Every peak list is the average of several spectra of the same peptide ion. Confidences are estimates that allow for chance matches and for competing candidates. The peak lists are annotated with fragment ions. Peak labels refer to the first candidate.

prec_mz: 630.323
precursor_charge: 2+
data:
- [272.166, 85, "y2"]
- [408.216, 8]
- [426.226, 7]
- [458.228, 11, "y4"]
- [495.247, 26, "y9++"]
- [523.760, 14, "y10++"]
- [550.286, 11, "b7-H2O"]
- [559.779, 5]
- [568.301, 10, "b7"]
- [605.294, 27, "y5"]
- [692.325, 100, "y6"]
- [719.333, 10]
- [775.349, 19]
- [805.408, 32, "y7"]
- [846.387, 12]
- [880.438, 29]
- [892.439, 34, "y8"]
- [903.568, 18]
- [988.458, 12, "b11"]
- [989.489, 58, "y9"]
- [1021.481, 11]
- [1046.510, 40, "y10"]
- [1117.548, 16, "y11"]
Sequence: AAAGPSLSFADPR (confidence 99%)
Theoretical neutral mass: 1258.6306 Da; Matched intensity: 80%; Cleavages seen: 9 of 12; Order not shown by the fragments: A10-D11, P12-R13

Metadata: Sample organism: Zea mays. Ions fragmented via CID.